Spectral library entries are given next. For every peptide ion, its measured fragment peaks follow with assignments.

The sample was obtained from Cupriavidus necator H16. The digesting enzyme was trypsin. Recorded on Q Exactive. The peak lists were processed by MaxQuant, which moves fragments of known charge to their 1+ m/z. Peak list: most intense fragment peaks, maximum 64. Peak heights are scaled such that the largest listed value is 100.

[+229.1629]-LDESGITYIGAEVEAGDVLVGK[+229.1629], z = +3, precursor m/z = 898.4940
  101.072:4
  102.056:6 [imm E]
  120.082:3
  136.076:61 [imm Y]
  159.093:3
  171.114:4 [internal-GI]
  173.150:4
  175.120:3
  183.114:5
  197.130:3
  201.088:10 [internal-AE]
  201.124:6 [internal-EV-CO]
  211.109:4 [internal-EV-H2O]
  229.120:11 [internal-EV]
  230.171:25 [tag ion]
  237.124:4 [internal-TY-CO]
  244.094:5 [internal-AGD]
  249.161:5
  258.110:13 [internal-GAE]
  265.119:3 [internal-TY]
  272.125:4 [internal-GDV]
  300.157:3 [internal-AEV]
  315.168:3
  334.178:4 [internal-YIG]
  355.126:5
  357.177:5 [internal-GAEV]
  371.193:7 [internal-IGAE]
  373.137:3 [internal-EAGD]
  376.278:26 [y1]
  433.299:100 [y2]
  455.248:3
  458.283:11 [b2]
  472.206:4
  486.221:3
  531.790:3
  532.368:59 [y3]
  587.327:8 [b3]
  645.452:52 [y4]
  674.359:6 [b4]
  732.383:6
  744.520:14 [y5]
  816.469:11 [a6]
  844.465:36 [b6]
  859.548:10 [y6]
  901.481:5
  916.571:28 [y7]
  927.502:73 [b7-H2O]
  945.512:64 [b7]
  987.605:15 [y8]
  1064.546:4
  1080.583:9 [a8]
  1090.566:65 [b8-H2O]
  1098.638:4 [y9-H2O]
  1108.575:62 [b8]
  1116.650:13 [y9]
  1193.659:3 [a9]
  1215.717:4 [y10]
  1221.660:52 [b9]
  1260.671:3 [b10-H2O]
  1278.681:36 [b10]
  1349.718:19 [b11]
  1460.749:21 [b12-H2O]
  1478.760:14 [b12]
  1795.062:4
ID confidence: 0.99

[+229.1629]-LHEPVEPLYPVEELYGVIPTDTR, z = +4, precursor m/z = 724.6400
  101.072:7
  102.056:23 [imm E]
  110.072:13 [imm H]
  112.088:6 [imm R-NH3]
  120.082:29
  136.077:93 [imm Y]
  158.093:8 [y1-NH3]
  169.135:36 [internal-PV-CO]
  175.120:30 [y1]
  183.150:14 [internal-PL-CO]
  197.130:27 [internal-PV]
  201.124:6 [internal-VE-CO]
  211.145:13 [internal-PL]
  215.140:6
  221.093:8 [internal-YG]
  224.104:7
  229.120:6 [internal-VE]
  230.172:27 [tag ion]
  241.083:7 [internal-EE-H2O]
  246.158:6
  259.094:14 [internal-EE]
  276.168:88 [y2]
  326.173:37 [internal-EPV]
  343.256:7 [b1]
  353.147:6
  371.157:7
  374.209:7 [internal-PLY]
  376.278:29
  455.215:34 [internal-EPVE]
  475.348:8
  480.315:10 [b2]
  572.270:11 [y5-NH3]
  589.297:73 [y5]
  607.333:12
  609.358:37 [b3]
  702.380:16 [y6]
  706.413:20 [b4]
  718.431:8
  721.374:49
  777.484:10 [a5]
  801.447:10 [y7]
  805.480:30 [b5]
  816.947:6 [b12++]
  837.395:19
  855.416:7
  858.470:53 [y8]
  934.523:78 [b6]
  950.485:12
  952.477:6
  1021.534:30 [y9]
  1031.577:68 [b7]
  1076.528:13
  1091.523:12
  1092.675:14
  1116.667:26 [a8]
  1144.662:82 [b8]
  1279.718:7
  1279.728:20 [a9]
  1307.724:100 [b9]
  1404.762:13
  1503.842:10 [b11]
  1761.936:20 [b13]
  2170.239:6
  2171.087:7
ID confidence: 0.99

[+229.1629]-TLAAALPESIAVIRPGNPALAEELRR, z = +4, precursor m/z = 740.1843
  110.072:10
  112.088:4 [imm R-NH3]
  115.088:2
  120.082:7
  136.077:6
  169.098:3 [internal-PA]
  173.151:3
  175.120:31 [y1]
  199.109:7 [internal-PE-CO]
  222.657:4 [y3++]
  227.104:9 [internal-PE]
  230.172:15 [tag ion]
  285.137:3
  296.127:8 [internal-PES-H2O]
  299.064:5
  314.137:9 [internal-PES]
  331.220:9 [b1]
  333.161:3
  359.031:2
  376.278:8
  444.305:9 [b2]
  515.342:15 [b3]
  573.351:5 [y4]
  586.379:33 [b4]
  629.419:3 [a5]
  657.417:57 [b5]
  664.390:4
  770.503:33 [b6]
  773.430:6 [y6]
  777.476:5
  886.510:4 [y7]
  890.561:5
  895.504:3
  1115.590:5
  1289.715:5
  1322.724:7 [y12]
  1520.792:3
  1574.881:5 [y14-NH3]
  1605.918:3
  1673.958:6 [y15-NH3]
  1690.980:4 [y15]
  1744.990:11 [y16-NH3]
  1762.016:11 [y16]
  1859.076:3
  1875.103:4 [y17]
  1902.095:2
  1904.121:6 [b17]
  1945.106:11 [y18-NH3]
  1962.133:16 [y18]
  2015.114:3
  2032.129:12
  2062.082:2
  2074.165:5 [y19-NH3]
  2091.176:7 [y19]
  2128.193:9
  2171.204:23 [y20-NH3]
  2188.228:70 [y20]
  2301.312:3 [y21]
  2414.403:4
  2514.417:3 [b23]
  2783.609:8 [b25]
  2802.602:7
  2939.708:3
  2957.727:100 [parent]
ID confidence: 0.99

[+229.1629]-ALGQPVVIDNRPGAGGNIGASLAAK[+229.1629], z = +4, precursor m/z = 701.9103
  110.072:2
  136.076:2
  169.134:5
  173.129:3
  173.150:2
  175.120:3
  185.093:1
  197.129:1
  198.088:1 [internal-GAS-H2O]
  201.124:1
  213.088:2
  216.099:2 [internal-GAS]
  230.171:17 [tag ion]
  301.208:2 [b1]
  315.261:3
  343.256:5
  376.277:13 [y1]
  400.277:3
  414.293:2 [b2]
  447.314:16 [y2]
  471.315:2 [b3]
  473.330:5
  499.345:2
  504.336:2
  515.341:1
  518.352:18 [y3]
  564.357:3
  571.378:2 [a4]
  586.359:1
  599.373:18 [b4]
  613.389:2
  628.425:2
  631.436:3 [y4]
  636.394:2
  676.384:2
  677.440:2
  687.403:5
  696.427:4 [b5]
  718.467:3 [y5]
  726.471:2
  767.500:2 [a6]
  795.495:6 [b6]
  839.557:2
  846.527:1 [y7]
  848.473:5
  894.562:3 [b7]
  904.569:2
  1060.654:2
  1122.670:1 [b9]
  1245.774:8
  1384.882:3
  1392.818:4 [b11]
  1402.898:100
  1671.857:2
  1731.971:1 [b16]
  1786.890:2
  1818.021:2 [a17]
  1846.016:14 [b17]
  1931.110:2 [a18]
  1959.099:2 [b18]
  2016.120:3 [b19]
  2087.153:1 [b20]
  2156.178:5 [b21-H2O]
  2174.191:2 [b21]
ID confidence: 0.99